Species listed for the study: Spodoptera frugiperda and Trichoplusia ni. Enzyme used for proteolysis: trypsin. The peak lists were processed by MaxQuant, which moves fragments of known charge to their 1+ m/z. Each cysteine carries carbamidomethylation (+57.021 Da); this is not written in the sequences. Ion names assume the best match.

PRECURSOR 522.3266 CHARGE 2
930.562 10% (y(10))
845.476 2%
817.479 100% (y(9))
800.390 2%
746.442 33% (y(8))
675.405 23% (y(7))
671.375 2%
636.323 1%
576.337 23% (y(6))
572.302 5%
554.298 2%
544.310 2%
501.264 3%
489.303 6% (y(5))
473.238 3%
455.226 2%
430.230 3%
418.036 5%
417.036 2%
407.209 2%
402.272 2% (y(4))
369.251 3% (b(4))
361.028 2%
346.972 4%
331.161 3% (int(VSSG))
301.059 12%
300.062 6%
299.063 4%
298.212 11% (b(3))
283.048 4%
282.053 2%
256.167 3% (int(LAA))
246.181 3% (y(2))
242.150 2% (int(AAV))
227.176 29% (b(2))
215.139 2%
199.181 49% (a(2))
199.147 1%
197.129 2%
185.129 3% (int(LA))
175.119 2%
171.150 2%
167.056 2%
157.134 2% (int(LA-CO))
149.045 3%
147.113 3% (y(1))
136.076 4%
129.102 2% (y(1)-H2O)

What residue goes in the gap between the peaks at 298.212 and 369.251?
The two peaks differ by 71.039; this matches alanine (A), residue mass 71.037.

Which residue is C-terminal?
That is lysine (K).

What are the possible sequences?
LLAAVSSGVVK
Certainty: 0.99